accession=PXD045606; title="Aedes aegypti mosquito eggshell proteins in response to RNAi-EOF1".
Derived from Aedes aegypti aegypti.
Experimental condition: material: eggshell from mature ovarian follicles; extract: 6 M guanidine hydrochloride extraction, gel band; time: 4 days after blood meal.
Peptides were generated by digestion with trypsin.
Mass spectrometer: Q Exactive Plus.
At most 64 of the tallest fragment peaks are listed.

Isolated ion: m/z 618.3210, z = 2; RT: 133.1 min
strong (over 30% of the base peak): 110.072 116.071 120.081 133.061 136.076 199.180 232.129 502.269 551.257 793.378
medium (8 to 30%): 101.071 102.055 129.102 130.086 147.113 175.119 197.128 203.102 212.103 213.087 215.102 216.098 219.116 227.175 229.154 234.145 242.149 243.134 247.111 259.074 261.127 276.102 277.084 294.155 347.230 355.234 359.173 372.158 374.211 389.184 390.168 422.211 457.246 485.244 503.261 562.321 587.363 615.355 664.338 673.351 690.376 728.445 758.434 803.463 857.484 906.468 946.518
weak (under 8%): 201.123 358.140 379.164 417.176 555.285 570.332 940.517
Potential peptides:
- ILQM(ox)LLEM(ox)VN, confident, 99%
Mods: oxidation on M4 and oxidation on M8 | Elemental formula: C53H94N12O17S2 | Error: -2.2 ppm | Cleavages seen: 7 of 9 | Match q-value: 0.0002 | Precursor neutral mass: 1234.627 Da | Order taken from the database: L6-E7
Identified fragments:
101.071	immonium Q
102.055	immonium E
133.061	y1
199.180	a2
215.102	y2-NH3
227.175	b2
232.129	y2
355.234	b3
372.158	int LEM(ox)-H2O
374.211	int M(ox)LL
379.164	y3
389.184	int LQM(ox)
390.168	int LEM(ox)
485.244	b4-NH3
502.269	b4
587.363	a5
615.355	b5
857.484	b7
940.517	b8-CH4SO